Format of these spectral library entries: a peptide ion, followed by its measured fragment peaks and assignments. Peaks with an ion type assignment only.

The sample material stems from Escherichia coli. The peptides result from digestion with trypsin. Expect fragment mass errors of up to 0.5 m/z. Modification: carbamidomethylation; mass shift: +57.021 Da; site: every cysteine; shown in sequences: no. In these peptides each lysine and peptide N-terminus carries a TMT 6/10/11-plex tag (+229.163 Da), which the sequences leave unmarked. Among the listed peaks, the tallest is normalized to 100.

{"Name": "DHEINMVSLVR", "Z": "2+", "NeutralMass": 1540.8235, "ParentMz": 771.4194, "data": [[345.29,50,"b1"],[419.83,28,"b5²⁺"],[454.30,7,"a2"],[474.43,12,"y4"],[482.37,22,"b2"],[485.37,22,"b6²⁺"],[534.82,11,"b7²⁺"],[599.32,13,"y10²⁺"],[611.43,33,"b3"],[704.56,13,"y6"],[724.50,24,"b4"],[762.61,100,"parent-H2O²⁺"],[818.43,24,"y7"],[820.48,12,"b5-H2O"],[838.54,12,"b5"],[931.61,46,"y8"],[969.65,16,"b6"],[1042.57,4,"y9-H2O"],[1060.67,26,"y9"],[1061.81,5,"y9+i"],[1068.62,18,"b7"],[1069.53,7,"b7+i"],[1137.57,6,"b8-H2O"],[1155.67,5,"b8"],[1197.75,79,"y10"],[1268.68,6,"b9"],[1367.69,16,"b10"]]}
Certainty: very high